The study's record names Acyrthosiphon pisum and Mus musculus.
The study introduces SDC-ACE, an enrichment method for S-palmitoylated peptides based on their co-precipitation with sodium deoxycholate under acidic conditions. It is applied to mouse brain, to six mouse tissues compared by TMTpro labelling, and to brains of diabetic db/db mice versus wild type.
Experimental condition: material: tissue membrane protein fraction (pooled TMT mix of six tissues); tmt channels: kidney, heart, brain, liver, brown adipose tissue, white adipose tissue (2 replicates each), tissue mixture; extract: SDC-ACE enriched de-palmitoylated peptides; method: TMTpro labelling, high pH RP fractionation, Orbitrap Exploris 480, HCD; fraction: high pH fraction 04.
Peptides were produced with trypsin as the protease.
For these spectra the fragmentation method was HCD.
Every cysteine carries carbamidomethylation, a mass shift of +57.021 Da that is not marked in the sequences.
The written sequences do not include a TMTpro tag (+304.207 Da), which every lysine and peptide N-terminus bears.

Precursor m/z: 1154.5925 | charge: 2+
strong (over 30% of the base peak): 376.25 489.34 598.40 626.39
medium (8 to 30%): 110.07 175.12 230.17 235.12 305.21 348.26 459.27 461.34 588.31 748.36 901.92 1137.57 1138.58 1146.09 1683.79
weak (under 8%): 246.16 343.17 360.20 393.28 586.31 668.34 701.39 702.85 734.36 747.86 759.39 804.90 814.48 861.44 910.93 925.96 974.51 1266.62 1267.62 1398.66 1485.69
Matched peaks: 175.12 [y1 +R]; 246.16 [y2 +A]; 360.20 [y3 +N]; 459.27 [y4 +V]; 588.31 [y5 +E]; 701.39 [y6 +I]; 814.48 [y7 +I]; 974.51 [y8 +C]; 1137.57 [y9 +Y]; 1266.62 [y10 +E]; 376.25 [b1 +A]; 489.34 [b2 +L]; 626.39 [b3 +H]; 586.31 [b8 2+]; 747.86 [b10 2+ +YC]; 343.17 [y3-NH3]; 348.26 [a1]; 461.34 [a2]; 598.40 [a3]; 1146.09 [prec-NH3 2+]; 235.12 [int(HP)]; 110.07 [imm(H)]; 305.21 [whole tag]; 748.36 [b10 2+ iso1]; 1138.58 [y9 iso1]; 1267.62 [y10 iso1]
Assignment: ALHPTSMEYCIIEVNAR (prob. 99%)
Formula: C94[13C]7H163N25[15N]2O30S2; Mass error: +1.2 ppm; Explained intensity: 86%; Bond coverage: 13 of 16; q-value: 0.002; Protein's organism: Mus musculus; Neutral mass: 2307.170 Da; Termini: one end was not made by the enzyme; Stretches of unproven order: P4-M7